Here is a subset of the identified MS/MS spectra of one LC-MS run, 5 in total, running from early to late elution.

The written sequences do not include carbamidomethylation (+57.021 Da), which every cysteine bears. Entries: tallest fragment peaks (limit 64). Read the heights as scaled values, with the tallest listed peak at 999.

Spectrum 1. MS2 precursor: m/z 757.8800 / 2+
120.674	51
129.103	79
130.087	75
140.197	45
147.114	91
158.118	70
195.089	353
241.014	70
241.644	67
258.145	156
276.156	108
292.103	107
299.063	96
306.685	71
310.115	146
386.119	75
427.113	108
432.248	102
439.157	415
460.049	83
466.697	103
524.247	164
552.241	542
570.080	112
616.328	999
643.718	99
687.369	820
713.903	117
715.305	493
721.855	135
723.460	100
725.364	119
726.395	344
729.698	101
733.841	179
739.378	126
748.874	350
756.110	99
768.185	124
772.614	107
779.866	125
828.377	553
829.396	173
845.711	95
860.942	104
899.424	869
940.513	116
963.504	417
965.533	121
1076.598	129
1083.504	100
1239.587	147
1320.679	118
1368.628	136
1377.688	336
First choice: HGDEIYIAPSGVQ[+0.9840]K, probability 99%
Chemical formula: C67H103N17O23
Calculated monoisotopic mass: 1513.7413 Da
Error: +2.8 ppm
Protein: Methylthioribulose-1-phosphate dehydratase (APIP, Q96GX9)
Peak identities: [(129.103, "y1-H2O"), (130.087, "y1-NH3"), (147.114, "y1"), (195.089, "b2"), (258.145, "y2-H2O"), (276.156, "y2"), (292.103, "b3-H2O"), (310.115, "b3"), (432.248, "y4"), (439.157, "b4"), (524.247, "a5"), (552.241, "b5"), (616.328, "y6"), (687.369, "y7"), (715.305, "b6"), (748.874, "prec-H2O 2+"), (828.377, "b7"), (899.424, "b8"), (963.504, "y9"), (1076.598, "y10"), (1083.504, "b10"), (1239.587, "b12"), (1320.679, "y12"), (1368.628, "b13"), (1377.688, "y13")]

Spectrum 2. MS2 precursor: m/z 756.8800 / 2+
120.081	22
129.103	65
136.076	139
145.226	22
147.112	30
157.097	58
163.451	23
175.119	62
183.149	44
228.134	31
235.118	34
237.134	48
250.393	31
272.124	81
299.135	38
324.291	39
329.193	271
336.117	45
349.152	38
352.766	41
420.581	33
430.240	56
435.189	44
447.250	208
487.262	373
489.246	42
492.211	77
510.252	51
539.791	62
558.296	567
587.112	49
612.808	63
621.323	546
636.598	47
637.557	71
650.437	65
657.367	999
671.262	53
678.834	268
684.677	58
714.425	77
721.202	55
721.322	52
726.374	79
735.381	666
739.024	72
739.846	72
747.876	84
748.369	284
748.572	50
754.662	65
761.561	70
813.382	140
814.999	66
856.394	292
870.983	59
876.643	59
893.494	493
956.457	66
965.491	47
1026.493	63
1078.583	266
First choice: [+43.0058]-LDYGQHVVAGTPGR, probability 99%
Chemical formula: C65H101N21O21
Calculated monoisotopic mass: 1511.7481 Da
Error: -1.7 ppm
Protein: Eukaryotic initiation factor 4A-III (EIF4A3, P38919)
Peak identities: [(129.103, "a1"), (136.076, "immonium Y"), (157.097, "b1"), (175.119, "y1"), (228.134, "internal-VAG"), (237.134, "internal-HV"), (272.124, "b2"), (329.193, "y3"), (336.117, "internal-DYG"), (349.152, "internal-YGQ"), (430.240, "y4"), (435.189, "b3"), (447.250, "y9 2+"), (487.262, "y5"), (492.211, "b4"), (539.791, "y11 2+"), (558.296, "y6"), (612.808, "y12-NH3 2+"), (621.323, "y12 2+"), (657.367, "y7"), (678.834, "y13 2+"), (747.876, "prec-H2O 2+"), (748.369, "prec-NH3 2+"), (856.394, "b7"), (893.494, "y9"), (1026.493, "b9"), (1078.583, "y11")]

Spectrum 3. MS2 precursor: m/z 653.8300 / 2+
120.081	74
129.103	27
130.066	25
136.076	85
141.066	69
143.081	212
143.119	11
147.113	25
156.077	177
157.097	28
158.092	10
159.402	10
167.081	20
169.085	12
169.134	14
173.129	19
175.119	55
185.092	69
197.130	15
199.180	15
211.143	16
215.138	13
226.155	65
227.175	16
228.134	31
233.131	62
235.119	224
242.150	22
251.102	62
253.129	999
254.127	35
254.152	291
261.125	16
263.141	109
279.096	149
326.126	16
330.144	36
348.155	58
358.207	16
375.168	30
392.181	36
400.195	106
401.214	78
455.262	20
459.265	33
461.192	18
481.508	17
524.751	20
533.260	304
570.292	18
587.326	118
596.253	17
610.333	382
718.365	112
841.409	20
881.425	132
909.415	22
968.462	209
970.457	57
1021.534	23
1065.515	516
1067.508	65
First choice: [+43.0058]-VVPSYMQAVNR, probability 99%
Chemical formula: C56H91N17O17S
Calculated monoisotopic mass: 1305.6500 Da
Error: -3.4 ppm
Protein: Importin-4 (IPO4, Q8TEX9)
Peak identities: [(136.076, "immonium Y"), (143.081, "b1"), (158.092, "y1-NH3"), (175.119, "y1"), (242.150, "b2"), (330.144, "internal-PSY-H2O"), (348.155, "internal-PSY"), (459.265, "y4"), (524.751, "y9-NH3 2+"), (533.260, "y9 2+"), (587.326, "y5"), (718.365, "y6"), (881.425, "y7"), (968.462, "y8"), (1065.515, "y9")]

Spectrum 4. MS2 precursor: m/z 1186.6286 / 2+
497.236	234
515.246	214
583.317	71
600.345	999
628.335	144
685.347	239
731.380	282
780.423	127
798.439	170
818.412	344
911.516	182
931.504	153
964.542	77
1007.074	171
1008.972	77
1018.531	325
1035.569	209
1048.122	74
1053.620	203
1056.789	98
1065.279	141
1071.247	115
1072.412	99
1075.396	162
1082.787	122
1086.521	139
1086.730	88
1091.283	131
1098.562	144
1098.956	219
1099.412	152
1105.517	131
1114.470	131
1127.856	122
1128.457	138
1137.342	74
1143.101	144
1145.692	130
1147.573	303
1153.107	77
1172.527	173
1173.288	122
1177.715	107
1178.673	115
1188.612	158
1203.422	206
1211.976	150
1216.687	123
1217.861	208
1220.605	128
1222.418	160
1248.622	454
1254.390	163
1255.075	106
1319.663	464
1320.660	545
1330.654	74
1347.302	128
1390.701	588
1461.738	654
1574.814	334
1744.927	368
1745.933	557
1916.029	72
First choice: DLSAAGIGLLAAATQ[+0.9840]SLSMPASLGR, probability 99%
Chemical formula: C101H174N28O35S
Calculated monoisotopic mass: 2371.2417 Da
Error: +0.4 ppm
Protein: Matrin-3 (MATR3, P43243)
Peak identities: [(497.236, "b6-H2O"), (515.246, "b6"), (583.317, "y6-NH3"), (600.345, "y6"), (628.335, "b7"), (685.347, "b8"), (731.380, "y7"), (780.423, "b9-H2O"), (798.439, "b9"), (818.412, "y8"), (911.516, "b10"), (931.504, "y9"), (964.542, "b11-H2O"), (1018.531, "y10"), (1035.569, "b12-H2O"), (1147.573, "y11"), (1248.622, "y12"), (1319.663, "y13"), (1320.660, "y13 isotope"), (1390.701, "y14"), (1461.738, "y15"), (1574.814, "y16"), (1744.927, "y18"), (1745.933, "y18 isotope")]

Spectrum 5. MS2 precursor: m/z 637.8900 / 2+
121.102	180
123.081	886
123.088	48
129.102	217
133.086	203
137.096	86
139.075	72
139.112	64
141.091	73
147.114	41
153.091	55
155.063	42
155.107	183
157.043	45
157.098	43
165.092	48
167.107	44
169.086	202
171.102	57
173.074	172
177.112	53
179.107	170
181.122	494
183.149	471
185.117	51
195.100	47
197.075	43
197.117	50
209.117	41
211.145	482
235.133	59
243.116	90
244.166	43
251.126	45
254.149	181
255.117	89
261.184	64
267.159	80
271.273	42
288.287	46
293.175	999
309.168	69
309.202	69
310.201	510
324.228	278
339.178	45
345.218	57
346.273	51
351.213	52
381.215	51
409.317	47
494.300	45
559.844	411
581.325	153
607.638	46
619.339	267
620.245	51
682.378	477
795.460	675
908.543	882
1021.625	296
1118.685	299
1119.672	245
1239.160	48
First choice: [+43.0058]-IPLLLTSLSFK, probability 99%
Chemical formula: C61H103N13O16
Calculated monoisotopic mass: 1273.7646 Da
Error: +0.7 ppm
Protein: Protein RRP5 homolog (PDCD11, Q14690)
Peak identities: [(129.102, "a1"), (147.114, "y1"), (157.098, "b1"), (254.149, "b2"), (324.228, "internal-PLL"), (381.215, "y3"), (494.300, "y4"), (559.844, "y10 2+"), (581.325, "y5"), (682.378, "y6"), (795.460, "y7"), (908.543, "y8"), (1021.625, "y9"), (1118.685, "y10")]

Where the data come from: Biological source: Homo sapiens. Sample conditions: run type: fraction series; strain: HEK293; material: cells; fraction: 11. enzyme=trypsin. The technique used to fragment the peptides was HCD.